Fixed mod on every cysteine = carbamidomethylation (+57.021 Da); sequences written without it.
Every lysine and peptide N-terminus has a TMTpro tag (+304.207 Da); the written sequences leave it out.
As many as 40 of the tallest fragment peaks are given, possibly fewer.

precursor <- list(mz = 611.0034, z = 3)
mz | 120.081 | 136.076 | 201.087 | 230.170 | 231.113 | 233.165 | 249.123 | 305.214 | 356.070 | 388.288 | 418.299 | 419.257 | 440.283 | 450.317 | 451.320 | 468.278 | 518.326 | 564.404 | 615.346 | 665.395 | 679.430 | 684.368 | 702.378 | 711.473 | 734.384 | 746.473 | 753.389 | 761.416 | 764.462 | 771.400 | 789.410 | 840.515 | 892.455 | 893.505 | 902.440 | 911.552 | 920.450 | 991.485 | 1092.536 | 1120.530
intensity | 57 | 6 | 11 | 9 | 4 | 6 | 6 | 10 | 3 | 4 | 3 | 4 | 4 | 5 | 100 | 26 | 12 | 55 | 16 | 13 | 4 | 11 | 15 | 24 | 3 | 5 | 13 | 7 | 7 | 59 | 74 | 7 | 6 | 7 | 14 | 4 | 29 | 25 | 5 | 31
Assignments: y1 +K 451.320, y2 +L 564.404, y3 +F 711.473, y4 +E 840.515, y5 +A 911.552, b1 +Y 468.278, b2 +F 615.346, b3 +S 702.378, b4 +S 789.410, b5 +M 920.450, b6 +A 991.485, b7 +E 1120.530, b3-18 684.368, b4-18 771.400, b5-18 902.440, a1 440.283, a4 761.416, a5 892.455, a7 1092.536, internal AE 201.087, immonium F 120.081, immonium Y 136.076, whole tag 305.214
Matches: {"YFSSMAEFLK": 0.99}
Mods: only the fixed ones
Calculated monoisotopic mass: 1829.9883 Da
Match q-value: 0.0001
Measured neutral mass: 1829.988 Da
Stretches of unproven order: none

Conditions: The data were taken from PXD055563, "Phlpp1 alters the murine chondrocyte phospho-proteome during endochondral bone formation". Organism(s): Mus musculus. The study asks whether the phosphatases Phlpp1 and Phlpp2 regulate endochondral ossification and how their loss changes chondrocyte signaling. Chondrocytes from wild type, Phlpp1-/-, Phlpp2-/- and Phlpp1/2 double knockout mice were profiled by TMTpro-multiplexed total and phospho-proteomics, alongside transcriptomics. Recorded for this sample: material: chondrocytes; extract: total protein (unenriched); fraction: 07. enzyme=trypsin. Tandem mass spectra were obtained on Orbitrap Fusion Lumos.